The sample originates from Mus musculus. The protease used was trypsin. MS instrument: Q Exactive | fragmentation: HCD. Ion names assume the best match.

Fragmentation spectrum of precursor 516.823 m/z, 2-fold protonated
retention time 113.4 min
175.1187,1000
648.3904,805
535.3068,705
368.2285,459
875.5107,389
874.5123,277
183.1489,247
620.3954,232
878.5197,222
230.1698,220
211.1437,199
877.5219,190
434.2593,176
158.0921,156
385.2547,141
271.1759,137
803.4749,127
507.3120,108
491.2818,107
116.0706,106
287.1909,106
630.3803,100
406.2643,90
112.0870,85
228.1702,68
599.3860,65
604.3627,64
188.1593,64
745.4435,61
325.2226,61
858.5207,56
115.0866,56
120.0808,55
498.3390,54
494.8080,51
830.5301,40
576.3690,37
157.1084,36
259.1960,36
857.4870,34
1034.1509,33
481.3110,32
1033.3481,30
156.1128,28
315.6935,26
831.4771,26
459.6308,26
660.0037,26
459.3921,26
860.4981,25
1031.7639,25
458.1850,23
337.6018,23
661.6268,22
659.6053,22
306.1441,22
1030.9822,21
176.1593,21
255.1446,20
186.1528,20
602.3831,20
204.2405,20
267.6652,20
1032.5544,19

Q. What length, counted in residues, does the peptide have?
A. Number of residues: 7.

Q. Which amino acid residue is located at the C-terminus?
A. Arginine, written R.

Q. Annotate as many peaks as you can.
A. y1 +R at 175.12, y3 +PL at 385.25, y4 +L at 498.34, y5 +T at 599.39, b1 +[TMT6plex]-G at 287.19, b2 +F at 434.26, b3 +T at 535.31, b4 +L at 648.39, b5 +P at 745.44, b6 +L at 858.52, y1-18 at 157.11, y1-17 at 158.09, y2-17 at 271.18, y3-17 at 368.23, y4-17 at 481.31, b4-18 at 630.38, a1 at 259.20, a2 at 406.26, a3 at 507.31, a4 at 620.40, a6 at 830.53, int. LP-28 at 183.15, int. LP at 211.14, imm R-17 at 112.09, imm F at 120.08, cleaved tag at 230.17

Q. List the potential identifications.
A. [TMT6plex]-GFTLPLR (prob. 0.99)

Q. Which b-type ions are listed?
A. b1, b2, b3, b4, b5 and b6.

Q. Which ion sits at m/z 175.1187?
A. m/z 175.1187 is assigned as y1, that is, the last residue (R), charge 1+.

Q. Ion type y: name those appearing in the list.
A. y1, y3, y4 and y5.